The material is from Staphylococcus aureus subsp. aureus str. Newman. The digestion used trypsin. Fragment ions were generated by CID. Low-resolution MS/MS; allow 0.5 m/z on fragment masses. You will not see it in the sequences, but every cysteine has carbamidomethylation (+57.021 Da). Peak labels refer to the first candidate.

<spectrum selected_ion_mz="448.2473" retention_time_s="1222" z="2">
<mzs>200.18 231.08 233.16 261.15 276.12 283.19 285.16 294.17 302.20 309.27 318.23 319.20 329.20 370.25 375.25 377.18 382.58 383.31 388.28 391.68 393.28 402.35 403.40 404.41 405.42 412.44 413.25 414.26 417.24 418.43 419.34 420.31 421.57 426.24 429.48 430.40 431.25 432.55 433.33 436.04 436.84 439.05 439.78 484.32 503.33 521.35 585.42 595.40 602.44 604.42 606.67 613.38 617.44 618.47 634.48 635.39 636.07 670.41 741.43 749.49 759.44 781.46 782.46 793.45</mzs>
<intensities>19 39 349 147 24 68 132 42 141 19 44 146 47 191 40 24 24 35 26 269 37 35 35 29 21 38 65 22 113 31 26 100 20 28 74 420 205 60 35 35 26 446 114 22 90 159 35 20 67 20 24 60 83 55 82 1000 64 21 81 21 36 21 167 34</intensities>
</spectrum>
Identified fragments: 233.16 (a2), 261.15 (b2 or y5++), 283.19 (y3), 375.25 (b3), 391.68 (y7++), 420.31 (y4), 439.05 (precursor-H2O++), 503.33 (y5-H2O), 521.35 (y5), 595.40 (b5-H2O), 613.38 (b5), 617.44 (y6-H2O), 635.39 (y6), 670.41 (b6), 741.43 (b7), 782.46 (y7)
Peptide candidates: {"LFNTHGAK[+8.0142]": "99%"}
Chemical formula: C34[13C]6H62N10[15N]2O11
Theoretical neutral mass: 894.4803 Da
Share of listed intensity explained: 52%
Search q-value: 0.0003